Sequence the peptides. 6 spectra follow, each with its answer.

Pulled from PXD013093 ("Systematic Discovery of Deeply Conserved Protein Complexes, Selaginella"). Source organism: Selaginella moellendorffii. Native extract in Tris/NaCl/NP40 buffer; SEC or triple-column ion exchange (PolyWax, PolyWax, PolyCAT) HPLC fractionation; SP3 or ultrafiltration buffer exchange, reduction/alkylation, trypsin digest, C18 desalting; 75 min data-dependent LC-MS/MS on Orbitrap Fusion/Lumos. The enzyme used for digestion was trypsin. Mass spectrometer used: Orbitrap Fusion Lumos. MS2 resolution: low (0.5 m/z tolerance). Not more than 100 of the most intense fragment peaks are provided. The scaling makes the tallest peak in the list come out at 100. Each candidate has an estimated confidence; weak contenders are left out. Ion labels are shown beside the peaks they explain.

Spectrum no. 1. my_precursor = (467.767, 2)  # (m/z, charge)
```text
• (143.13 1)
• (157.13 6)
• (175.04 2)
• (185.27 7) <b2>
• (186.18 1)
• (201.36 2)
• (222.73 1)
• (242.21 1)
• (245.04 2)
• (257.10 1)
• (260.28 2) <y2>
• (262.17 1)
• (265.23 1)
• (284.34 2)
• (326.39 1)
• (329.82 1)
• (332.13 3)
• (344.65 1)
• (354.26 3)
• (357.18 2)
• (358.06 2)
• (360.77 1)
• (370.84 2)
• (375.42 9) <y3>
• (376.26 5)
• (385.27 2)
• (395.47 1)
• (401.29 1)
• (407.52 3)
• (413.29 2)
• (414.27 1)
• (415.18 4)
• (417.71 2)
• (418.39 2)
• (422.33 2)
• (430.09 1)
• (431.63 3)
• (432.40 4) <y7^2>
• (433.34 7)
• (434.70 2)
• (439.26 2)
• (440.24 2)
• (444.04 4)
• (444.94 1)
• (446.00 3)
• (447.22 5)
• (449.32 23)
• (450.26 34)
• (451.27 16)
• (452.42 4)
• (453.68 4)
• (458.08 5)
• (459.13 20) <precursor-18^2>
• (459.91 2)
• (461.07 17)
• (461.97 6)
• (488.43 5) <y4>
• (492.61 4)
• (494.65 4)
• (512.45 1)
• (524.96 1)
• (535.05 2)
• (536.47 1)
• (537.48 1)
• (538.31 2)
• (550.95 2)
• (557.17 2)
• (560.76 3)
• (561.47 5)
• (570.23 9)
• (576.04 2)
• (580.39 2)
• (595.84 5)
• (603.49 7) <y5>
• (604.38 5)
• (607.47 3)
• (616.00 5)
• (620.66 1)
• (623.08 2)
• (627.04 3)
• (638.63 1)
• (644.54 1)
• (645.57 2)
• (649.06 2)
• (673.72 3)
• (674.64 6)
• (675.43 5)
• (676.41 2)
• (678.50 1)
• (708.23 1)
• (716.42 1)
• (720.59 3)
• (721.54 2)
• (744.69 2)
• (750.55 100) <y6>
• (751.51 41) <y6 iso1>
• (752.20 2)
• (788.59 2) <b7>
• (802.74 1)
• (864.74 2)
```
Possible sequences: {"ALFDIDLK": 0.99}
Modifications: none; Intensity explained: 40%

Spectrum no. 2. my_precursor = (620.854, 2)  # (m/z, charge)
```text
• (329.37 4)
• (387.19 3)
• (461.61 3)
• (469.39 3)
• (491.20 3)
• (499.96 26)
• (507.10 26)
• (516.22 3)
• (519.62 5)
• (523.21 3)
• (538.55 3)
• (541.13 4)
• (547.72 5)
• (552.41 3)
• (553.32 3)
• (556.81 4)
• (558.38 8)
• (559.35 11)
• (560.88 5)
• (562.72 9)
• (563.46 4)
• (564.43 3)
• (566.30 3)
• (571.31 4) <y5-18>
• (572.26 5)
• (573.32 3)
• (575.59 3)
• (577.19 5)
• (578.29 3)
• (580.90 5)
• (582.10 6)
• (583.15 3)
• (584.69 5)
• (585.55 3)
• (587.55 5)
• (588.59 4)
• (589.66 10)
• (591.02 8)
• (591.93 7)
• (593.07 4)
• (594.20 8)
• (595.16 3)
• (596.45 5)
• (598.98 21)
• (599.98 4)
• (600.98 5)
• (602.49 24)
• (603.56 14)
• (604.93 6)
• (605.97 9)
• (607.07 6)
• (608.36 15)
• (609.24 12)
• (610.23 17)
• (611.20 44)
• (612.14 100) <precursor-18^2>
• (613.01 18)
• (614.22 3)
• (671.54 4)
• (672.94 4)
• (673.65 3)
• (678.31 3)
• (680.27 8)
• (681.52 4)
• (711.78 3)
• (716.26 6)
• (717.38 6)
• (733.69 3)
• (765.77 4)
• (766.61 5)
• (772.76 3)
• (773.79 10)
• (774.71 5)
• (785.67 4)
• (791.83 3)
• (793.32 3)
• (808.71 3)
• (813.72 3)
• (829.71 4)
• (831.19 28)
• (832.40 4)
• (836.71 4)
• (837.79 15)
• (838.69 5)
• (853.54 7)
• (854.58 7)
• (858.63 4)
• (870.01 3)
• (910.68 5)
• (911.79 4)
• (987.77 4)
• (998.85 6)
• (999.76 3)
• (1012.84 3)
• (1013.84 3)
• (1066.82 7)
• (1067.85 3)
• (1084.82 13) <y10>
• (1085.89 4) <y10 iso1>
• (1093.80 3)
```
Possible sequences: {"RPEVVAIATER": 0.99}
Modifications: none; Intensity explained: 16%

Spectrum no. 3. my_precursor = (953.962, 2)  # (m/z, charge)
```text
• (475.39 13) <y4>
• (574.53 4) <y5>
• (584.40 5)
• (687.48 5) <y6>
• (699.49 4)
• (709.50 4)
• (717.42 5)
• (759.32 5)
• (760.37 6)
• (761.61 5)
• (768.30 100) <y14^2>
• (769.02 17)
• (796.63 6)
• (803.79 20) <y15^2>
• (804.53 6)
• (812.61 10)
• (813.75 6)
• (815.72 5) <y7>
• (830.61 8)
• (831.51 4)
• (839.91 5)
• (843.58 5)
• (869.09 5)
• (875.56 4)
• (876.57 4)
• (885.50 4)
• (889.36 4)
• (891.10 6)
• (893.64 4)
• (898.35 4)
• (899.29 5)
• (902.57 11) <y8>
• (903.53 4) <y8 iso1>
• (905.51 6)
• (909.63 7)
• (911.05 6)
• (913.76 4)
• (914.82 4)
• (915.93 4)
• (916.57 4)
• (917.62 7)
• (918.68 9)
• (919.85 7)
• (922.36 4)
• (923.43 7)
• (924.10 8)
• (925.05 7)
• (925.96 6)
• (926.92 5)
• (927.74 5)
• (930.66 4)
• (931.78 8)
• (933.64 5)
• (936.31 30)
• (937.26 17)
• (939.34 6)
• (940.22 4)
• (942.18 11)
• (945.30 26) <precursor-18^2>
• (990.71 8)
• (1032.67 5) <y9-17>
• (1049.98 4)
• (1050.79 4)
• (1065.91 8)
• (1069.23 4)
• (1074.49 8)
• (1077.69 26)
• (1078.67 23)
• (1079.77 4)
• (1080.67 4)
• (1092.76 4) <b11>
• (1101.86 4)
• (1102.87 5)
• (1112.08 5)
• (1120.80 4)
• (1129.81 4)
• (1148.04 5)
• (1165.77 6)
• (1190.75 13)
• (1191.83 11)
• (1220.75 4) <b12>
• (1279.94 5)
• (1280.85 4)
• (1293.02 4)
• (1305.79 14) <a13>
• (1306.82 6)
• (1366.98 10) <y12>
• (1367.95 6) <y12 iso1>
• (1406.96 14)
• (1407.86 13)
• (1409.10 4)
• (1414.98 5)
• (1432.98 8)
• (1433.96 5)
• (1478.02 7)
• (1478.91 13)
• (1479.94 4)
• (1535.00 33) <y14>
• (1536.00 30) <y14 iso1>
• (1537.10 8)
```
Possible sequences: {"ETAAPASDDFSQLVAQEK": 0.90}
Modifications: none; Intensity explained: 34%; Protein: Uncharacterized protein (SELMODRAFT_446268, D8SPZ7)

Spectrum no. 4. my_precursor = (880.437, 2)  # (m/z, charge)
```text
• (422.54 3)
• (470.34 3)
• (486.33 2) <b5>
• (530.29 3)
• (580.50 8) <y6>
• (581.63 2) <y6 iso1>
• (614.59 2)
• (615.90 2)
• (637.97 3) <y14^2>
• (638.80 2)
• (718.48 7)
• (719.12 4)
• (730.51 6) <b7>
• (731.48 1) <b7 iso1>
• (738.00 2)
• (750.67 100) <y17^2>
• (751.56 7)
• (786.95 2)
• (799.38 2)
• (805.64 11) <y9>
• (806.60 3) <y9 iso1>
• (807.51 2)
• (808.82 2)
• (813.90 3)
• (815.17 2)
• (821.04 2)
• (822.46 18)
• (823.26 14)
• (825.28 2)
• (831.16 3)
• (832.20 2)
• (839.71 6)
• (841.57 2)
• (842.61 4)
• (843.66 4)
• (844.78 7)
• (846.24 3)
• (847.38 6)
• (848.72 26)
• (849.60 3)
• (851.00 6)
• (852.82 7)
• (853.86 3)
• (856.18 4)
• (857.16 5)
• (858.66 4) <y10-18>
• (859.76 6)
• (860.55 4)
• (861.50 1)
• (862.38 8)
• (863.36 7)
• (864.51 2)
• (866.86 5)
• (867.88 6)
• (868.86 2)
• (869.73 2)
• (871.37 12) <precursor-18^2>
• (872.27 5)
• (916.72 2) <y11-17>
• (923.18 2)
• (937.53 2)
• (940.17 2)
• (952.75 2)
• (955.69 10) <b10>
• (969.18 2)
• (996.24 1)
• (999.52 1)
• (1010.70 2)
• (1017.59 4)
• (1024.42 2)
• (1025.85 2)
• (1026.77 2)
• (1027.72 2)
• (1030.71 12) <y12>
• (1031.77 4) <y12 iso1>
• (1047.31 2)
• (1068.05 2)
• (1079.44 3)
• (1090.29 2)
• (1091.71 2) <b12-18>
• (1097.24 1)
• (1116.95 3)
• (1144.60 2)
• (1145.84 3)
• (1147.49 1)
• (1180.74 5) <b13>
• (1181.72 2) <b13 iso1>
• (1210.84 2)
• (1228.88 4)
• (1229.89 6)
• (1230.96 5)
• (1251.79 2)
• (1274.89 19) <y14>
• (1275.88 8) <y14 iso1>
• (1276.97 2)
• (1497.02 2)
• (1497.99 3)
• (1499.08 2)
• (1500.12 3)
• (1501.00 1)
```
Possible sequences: {"LM(ox)PGAPM(ox)PGAPGAPGGPPR": 0.90}
Modifications: oxidation on M2 and oxidation on M7; Intensity explained: 42%

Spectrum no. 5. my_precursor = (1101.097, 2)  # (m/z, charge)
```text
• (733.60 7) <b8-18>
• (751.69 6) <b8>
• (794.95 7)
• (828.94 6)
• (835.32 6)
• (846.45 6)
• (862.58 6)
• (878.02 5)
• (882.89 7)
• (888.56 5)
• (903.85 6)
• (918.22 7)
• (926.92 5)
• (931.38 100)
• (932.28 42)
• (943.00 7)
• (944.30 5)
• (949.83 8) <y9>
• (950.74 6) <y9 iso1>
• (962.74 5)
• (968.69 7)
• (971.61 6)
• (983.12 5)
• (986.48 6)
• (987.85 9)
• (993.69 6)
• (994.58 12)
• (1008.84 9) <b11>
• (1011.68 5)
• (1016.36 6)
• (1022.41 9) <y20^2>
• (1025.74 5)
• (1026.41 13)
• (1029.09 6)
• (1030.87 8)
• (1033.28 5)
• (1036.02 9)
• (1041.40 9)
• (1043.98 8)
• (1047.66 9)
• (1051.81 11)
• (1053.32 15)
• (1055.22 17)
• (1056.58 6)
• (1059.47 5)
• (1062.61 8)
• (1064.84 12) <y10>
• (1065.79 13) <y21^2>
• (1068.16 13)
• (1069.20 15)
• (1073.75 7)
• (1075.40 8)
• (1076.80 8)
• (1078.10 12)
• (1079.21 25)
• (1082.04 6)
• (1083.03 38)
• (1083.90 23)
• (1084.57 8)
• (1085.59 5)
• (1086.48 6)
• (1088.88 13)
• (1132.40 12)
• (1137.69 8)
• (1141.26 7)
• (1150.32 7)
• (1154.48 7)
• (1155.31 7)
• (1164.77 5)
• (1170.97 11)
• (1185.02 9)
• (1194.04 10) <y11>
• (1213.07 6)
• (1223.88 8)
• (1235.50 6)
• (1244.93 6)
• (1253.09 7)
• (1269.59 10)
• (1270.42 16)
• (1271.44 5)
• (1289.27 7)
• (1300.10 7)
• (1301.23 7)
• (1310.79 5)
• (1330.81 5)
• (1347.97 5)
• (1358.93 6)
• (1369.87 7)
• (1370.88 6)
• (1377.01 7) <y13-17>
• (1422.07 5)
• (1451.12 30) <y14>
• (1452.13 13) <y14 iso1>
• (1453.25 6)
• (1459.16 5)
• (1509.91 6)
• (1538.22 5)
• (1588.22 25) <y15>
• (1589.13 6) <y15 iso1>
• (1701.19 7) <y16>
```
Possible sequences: {"ASGATILHGSLEDYASLLAAIK": 0.90}
Modifications: none; Intensity explained: 17%

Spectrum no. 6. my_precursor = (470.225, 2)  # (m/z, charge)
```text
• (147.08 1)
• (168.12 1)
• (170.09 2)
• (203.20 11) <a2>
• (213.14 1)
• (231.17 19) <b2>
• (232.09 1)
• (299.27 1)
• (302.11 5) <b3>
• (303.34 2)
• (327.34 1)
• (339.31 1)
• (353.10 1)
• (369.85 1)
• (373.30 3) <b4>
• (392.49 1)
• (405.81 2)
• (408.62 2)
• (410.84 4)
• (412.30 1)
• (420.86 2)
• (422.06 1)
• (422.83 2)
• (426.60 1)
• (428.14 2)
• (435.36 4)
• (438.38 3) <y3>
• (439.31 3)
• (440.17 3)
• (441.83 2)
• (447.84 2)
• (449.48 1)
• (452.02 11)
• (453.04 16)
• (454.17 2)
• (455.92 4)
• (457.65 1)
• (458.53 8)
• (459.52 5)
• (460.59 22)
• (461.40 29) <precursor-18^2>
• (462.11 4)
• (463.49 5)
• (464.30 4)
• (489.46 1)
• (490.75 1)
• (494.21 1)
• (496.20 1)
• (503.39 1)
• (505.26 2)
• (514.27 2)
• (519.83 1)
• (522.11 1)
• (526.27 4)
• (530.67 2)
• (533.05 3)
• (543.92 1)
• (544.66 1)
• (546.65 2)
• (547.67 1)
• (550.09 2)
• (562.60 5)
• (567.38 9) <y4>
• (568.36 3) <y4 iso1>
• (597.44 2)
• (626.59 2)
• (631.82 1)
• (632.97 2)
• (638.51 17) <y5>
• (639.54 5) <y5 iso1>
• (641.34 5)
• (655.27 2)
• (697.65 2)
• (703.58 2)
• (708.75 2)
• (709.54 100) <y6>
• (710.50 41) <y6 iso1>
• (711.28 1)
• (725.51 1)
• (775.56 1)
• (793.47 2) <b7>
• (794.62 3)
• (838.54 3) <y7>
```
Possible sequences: {"TEAAEYQK": 0.99}
Modifications: none; Intensity explained: 57%; Protein: 40S ribosomal protein S6 (SELMODRAFT_172795, D8RMS7)